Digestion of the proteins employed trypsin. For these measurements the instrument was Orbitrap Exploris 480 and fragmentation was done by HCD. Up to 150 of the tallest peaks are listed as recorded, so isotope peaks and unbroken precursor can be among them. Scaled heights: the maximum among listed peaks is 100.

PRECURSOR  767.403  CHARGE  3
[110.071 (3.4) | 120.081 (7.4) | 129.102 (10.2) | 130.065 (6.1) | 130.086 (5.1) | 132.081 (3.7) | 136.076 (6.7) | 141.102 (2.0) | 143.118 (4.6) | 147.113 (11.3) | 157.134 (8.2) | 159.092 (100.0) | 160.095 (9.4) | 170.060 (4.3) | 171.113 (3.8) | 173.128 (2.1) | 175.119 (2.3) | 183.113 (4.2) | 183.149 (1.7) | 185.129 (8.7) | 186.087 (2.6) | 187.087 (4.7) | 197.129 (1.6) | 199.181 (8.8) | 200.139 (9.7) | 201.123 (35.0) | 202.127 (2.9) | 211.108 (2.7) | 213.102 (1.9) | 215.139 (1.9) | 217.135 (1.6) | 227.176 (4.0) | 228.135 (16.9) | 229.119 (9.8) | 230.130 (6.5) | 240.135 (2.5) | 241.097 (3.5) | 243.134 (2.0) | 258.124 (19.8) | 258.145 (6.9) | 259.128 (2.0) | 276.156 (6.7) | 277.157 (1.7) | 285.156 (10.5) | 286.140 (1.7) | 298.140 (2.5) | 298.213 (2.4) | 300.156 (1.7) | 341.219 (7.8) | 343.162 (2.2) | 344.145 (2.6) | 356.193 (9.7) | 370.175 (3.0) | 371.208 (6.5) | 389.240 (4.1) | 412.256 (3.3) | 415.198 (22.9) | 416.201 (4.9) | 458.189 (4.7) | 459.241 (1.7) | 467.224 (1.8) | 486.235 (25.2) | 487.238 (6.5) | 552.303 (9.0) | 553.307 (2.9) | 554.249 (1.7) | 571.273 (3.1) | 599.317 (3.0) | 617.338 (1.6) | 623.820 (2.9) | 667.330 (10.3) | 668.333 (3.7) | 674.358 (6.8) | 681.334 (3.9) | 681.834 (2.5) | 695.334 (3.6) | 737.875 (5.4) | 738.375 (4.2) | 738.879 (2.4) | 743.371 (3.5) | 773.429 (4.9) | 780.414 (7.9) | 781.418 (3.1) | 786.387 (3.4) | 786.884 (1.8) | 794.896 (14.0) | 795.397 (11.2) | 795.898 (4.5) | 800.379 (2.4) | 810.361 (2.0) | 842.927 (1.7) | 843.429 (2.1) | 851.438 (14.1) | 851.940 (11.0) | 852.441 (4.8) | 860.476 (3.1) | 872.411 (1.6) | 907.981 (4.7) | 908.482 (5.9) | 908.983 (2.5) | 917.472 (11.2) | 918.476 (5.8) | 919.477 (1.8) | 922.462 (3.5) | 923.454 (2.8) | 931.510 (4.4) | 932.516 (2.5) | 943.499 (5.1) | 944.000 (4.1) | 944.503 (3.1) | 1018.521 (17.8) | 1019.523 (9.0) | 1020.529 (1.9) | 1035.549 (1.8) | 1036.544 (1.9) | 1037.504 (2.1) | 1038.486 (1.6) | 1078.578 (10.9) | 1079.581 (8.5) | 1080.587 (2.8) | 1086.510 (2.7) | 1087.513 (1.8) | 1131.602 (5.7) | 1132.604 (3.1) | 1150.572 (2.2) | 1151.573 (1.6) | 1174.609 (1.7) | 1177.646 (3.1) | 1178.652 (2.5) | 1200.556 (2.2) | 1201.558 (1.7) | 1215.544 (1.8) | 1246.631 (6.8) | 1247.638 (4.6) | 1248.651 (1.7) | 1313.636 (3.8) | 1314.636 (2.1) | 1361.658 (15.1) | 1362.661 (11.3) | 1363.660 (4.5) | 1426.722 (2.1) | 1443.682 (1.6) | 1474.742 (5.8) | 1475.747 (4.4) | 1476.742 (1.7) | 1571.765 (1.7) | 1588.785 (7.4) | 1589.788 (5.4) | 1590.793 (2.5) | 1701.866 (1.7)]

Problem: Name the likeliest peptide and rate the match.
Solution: DLWAIINLDDITHIDYLEK (prob. 99%)

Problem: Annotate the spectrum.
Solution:
159.09	imm. W
201.12	a2
486.24	b4
415.20	b3
258.12	int(WA)
1018.52	y8
228.14	int(IN)
1361.66	y11
851.44	y14++
794.90	y13++
147.11	y1
1362.66	y11 isotope
917.47	y7
795.40	y13++ isotope
851.94	y14++ isotope
667.33	y5
129.10	y1-H2O
229.12	b2
200.14	int(IN-CO)
160.10	imm. W isotope
1019.52	y8 isotope
552.30	y4
199.18	int(II-CO)
185.13	int(AI)
157.13	int(AI-CO)
780.41	y6
341.22	int(IIN)
1588.79	y13
258.15	y2-H2O
1246.63	y10
136.08	imm. Y
276.16	y2
230.13	int(WA-CO)
371.21	int(LWA)
487.24	b4 isotope
908.48	y15++ isotope
918.48	y7 isotope
1474.74	y12
1131.60	y9
737.88	y12++
1589.79	y13 isotope
130.09	y1-NH3
943.50	y16++
416.20	b3 isotope
852.44	y14++ 2nd isotope
458.19	int(NLDD)
907.98	y15++
1247.64	y10 isotope
795.90	y13++ 2nd isotope
1363.66	y11 2nd isotope
1475.75	y12 isotope
738.38	y12++ isotope
944.00	y16++ isotope
389.24	y3
227.18	int(II)
681.33	y11++
668.33	y5 isotope
110.07	imm. H
786.39	y13-NH3++
412.26	int(AIIN)
1132.60	y9 isotope
781.42	y6 isotope
944.50	y16++ 2nd isotope
599.32	b5
553.31	y4 isotope
202.13	a2 isotope
623.82	y10++
211.11	b2-H2O
344.15	int(LDD)
681.83	y11++ isotope
908.98	y15++ 2nd isotope
1590.79	y13 2nd isotope
738.88	y12++ 2nd isotope
298.21	int(AII)
343.16	int(NLD)
843.43	y14-NH3++ isotope
259.13	int(WA) isotope
243.13	int(LE)
1036.54	y17++
215.14	int(IT)
1020.53	y8 2nd isotope
467.22	int(DITH)
786.88	y13-NH3++ isotope
919.48	y7 2nd isotope
842.93	y14-NH3++
1571.77	y13-NH3
1701.87	y14
277.16	int(YL)
459.24	y7++
1476.74	y12 2nd isotope
1248.65	y10 2nd isotope
197.13	int(IT-H2O)
Looks chimeric with: AVNAVFASIEEALAK [z=2] - b2 171.11, b3 285.16, b4 356.19, y8 860.48, y9 931.51, y10 1078.58, y11 1177.65